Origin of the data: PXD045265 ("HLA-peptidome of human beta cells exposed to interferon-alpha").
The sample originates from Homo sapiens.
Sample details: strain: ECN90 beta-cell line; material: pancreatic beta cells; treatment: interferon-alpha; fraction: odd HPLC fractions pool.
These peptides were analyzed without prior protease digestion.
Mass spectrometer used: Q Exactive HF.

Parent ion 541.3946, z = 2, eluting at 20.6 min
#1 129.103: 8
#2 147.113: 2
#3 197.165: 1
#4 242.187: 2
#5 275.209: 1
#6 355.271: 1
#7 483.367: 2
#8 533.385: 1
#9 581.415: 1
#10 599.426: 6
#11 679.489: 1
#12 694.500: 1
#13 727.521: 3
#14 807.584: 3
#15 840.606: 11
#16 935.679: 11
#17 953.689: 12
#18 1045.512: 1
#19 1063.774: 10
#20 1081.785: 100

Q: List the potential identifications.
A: KILKPVKKK, 99%

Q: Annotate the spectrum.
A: 129.103 y1-H2O, 147.113 y1, 242.187 b2, 275.209 y2, 355.271 b3, 483.367 b4, 599.426 y5, 679.489 b6, 727.521 y6, 807.584 b7, 840.606 y7, 935.679 b8, 953.689 y8, 1081.785 parent

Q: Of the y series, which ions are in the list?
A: y1, y2, y5, y6, y7 and y8.

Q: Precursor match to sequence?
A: We calculate m/z 541.3946, so the error is 0.0 ppm.